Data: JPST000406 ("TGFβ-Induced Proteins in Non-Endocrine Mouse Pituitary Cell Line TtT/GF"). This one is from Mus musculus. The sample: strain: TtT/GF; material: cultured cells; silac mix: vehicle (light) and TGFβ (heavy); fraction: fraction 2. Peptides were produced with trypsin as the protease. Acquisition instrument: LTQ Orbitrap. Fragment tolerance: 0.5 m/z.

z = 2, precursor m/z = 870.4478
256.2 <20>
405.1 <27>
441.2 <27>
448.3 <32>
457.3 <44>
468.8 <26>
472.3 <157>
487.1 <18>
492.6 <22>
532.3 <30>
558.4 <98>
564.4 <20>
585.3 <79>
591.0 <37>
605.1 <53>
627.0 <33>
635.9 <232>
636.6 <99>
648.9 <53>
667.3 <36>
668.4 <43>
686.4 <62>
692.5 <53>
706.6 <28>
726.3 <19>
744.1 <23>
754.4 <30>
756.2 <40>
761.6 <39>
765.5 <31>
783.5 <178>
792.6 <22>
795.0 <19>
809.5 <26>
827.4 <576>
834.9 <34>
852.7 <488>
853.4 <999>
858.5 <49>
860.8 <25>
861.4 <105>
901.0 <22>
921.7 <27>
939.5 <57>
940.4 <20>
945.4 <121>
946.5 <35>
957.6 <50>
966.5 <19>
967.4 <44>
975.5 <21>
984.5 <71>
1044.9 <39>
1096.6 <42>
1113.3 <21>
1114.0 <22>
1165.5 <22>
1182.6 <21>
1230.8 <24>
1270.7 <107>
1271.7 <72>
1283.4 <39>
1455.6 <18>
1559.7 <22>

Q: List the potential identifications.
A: VDVEALENSPGATYIR[+6.0201]
Confidence in the match: 0.99

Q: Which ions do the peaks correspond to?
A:
457.3 y3
558.4 y4
686.4 y6
783.5 y7
984.5 y9
957.6 b9
1182.6 b12
1559.7 b15
668.4 y6-18
765.5 y7-18
966.5 y9-18
1096.6 y10-17
939.5 b9-18
1165.5 b12-17
853.4 b8-17 or y8-17
861.4 parent-18(2+)

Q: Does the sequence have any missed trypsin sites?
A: No missed cleavages.

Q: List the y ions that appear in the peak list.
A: y3, y4, y6, y7 and y9.

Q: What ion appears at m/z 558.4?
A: At m/z 558.4: y4, corresponding to the last 4 residues (TYIR), charge 1+.

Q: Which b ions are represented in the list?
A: b9, b12 and b15.